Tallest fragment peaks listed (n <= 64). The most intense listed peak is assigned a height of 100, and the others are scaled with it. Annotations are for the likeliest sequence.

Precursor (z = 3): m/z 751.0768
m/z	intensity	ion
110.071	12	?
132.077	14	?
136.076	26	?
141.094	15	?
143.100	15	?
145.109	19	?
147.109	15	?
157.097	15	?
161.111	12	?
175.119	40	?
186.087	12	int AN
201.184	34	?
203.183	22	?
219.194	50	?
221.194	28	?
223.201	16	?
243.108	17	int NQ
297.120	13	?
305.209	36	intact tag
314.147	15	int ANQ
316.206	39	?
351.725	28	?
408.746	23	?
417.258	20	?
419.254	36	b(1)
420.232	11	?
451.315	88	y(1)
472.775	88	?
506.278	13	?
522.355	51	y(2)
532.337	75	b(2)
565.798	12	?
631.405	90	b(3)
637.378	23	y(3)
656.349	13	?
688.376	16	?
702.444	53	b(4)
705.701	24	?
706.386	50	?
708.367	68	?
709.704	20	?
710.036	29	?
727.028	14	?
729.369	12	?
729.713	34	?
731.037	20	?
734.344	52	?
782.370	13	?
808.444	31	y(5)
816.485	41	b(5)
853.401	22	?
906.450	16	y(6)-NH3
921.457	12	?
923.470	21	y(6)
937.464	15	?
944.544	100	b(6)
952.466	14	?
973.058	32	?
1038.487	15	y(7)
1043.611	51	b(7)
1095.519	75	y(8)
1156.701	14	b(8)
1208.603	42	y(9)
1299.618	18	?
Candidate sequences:
  (itraq8)-NIVANQVLGDDGNDAK(itraq8), probability 99%
Modifications: an iTRAQ 8-plex tag on the N-terminus and an iTRAQ 8-plex tag on K16
Error: +0.9 ppm
Matched intensity: 46%
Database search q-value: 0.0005
Order not shown by the fragments: G12-N13

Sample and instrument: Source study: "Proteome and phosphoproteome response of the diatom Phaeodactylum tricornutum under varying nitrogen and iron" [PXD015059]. Material from Phaeodactylum tricornutum was analysed. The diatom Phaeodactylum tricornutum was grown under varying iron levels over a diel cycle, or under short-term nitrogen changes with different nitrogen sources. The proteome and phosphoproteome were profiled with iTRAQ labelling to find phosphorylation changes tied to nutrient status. Recorded for this sample: material: cells. Enzyme: trypsin. Instrument: LTQ Orbitrap Velos.